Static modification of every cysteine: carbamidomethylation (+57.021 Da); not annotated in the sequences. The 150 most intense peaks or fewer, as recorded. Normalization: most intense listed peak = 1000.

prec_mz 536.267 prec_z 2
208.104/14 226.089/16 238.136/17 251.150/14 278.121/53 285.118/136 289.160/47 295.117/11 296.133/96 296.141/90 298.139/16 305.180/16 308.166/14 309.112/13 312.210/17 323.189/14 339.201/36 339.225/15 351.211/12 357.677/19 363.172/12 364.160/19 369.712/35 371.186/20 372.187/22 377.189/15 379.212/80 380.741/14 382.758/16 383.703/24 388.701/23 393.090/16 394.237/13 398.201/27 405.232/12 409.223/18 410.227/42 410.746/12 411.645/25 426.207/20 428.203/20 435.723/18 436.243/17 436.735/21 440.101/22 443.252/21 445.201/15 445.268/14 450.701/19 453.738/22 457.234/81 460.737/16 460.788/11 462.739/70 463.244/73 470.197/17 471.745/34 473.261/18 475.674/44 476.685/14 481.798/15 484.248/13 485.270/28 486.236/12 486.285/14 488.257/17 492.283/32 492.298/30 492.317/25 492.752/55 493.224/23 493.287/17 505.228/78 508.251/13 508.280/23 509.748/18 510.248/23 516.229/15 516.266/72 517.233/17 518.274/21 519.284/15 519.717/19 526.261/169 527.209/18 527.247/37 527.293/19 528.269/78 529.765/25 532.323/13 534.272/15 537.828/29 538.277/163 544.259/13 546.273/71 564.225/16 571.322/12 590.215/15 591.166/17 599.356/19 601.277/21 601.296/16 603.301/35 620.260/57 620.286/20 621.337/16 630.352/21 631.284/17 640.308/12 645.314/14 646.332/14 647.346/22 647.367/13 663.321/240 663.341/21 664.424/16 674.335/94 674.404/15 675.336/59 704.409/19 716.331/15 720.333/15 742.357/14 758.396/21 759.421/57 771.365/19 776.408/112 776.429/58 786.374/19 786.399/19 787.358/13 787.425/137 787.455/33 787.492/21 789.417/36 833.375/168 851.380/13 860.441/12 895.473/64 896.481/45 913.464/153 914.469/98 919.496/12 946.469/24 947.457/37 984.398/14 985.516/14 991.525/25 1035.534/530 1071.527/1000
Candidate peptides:
1. SAHLHGALHE [99%]
Modified residues: none
Monoisotopic mass: 1070.5257 Da
Matched intensity: 46%
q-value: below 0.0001
Protein match: carbonic anhydrase (CCNA_03687, A0A0H3CE14)
Protein positions: 196-205
Order not fixed by the main ion series: none
Peak assignments:
285.118,y2
398.201,y3
526.261,y5
663.321,y6
776.408,y7
388.701,y7^2+
913.464,y8
457.234,y8^2+
492.752,y9^2+
296.133,b3
409.223,b4
546.273,b5
603.301,b6
674.335,b7
787.425,b8
462.739,b9^2+
508.251,y5-H2O
645.314,y6-H2O
758.396,y7-H2O
278.121,b3-H2O
528.269,b5-H2O
453.738,b9-H2O^2+
759.421,a8
1071.527,prec
463.244,b9^2+ isotope
675.336,b7 isotope
914.469,y8 isotope

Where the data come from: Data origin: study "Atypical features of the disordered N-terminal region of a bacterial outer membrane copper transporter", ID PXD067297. The sample was obtained from Caulobacter vibrioides NA1000. Peptides were produced with trypsin as the protease. What were the spectra measured on? timsTOF Pro.